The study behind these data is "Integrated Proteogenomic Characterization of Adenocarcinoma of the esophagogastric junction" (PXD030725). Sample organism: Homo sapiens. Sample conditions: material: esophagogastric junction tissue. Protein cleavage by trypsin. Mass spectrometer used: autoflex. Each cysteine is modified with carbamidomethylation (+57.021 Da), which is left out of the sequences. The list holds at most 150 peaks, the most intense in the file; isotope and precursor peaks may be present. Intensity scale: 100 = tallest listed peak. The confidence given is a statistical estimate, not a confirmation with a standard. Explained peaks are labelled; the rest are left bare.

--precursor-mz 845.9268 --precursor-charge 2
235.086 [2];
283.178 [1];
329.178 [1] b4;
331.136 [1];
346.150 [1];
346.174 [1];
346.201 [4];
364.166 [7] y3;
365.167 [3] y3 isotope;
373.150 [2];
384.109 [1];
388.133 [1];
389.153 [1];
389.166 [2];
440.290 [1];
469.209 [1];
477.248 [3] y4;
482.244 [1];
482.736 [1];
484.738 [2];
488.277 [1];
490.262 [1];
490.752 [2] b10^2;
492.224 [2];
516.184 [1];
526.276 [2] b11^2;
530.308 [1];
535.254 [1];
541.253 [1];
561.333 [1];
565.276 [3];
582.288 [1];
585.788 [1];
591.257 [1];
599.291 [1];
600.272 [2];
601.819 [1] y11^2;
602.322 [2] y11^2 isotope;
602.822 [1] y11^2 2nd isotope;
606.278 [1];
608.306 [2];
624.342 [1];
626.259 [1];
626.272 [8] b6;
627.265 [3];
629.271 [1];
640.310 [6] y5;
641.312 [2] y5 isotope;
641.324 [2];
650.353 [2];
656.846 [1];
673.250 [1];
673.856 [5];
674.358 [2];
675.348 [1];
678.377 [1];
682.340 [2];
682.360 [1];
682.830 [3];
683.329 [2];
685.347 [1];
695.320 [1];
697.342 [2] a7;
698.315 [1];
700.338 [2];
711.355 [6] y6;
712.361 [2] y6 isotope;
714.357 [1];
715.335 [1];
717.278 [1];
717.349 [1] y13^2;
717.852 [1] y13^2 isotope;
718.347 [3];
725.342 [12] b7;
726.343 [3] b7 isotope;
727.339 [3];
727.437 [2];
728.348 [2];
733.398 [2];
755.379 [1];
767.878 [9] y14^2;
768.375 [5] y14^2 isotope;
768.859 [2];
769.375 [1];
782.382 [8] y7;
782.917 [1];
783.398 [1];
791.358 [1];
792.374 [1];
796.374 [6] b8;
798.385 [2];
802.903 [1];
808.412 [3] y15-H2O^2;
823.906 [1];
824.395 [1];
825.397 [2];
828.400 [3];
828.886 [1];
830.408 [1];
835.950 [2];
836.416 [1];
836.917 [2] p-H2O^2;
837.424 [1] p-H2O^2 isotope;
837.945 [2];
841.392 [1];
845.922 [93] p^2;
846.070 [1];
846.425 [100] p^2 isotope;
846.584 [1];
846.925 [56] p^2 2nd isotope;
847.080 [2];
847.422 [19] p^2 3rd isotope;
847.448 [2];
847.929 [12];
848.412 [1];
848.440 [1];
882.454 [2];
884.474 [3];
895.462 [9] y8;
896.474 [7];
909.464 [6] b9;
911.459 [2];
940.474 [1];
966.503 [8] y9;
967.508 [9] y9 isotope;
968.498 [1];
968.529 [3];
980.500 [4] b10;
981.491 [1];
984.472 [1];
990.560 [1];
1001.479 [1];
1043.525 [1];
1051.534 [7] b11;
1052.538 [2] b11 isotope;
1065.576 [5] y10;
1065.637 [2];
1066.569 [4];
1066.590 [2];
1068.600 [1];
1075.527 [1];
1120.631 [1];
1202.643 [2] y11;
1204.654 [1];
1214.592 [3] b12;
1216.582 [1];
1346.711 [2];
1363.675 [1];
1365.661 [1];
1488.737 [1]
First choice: GVTACHVALAAYLCGK (almost certain)
Chemical formula: C73H119N21O21S2; Theoretical neutral mass: 1689.8331 Da; Mass error: +3.5 ppm; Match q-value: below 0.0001; Source protein: Thiosulfate sulfurtransferase (TST, Q16762); Protein positions: 251-266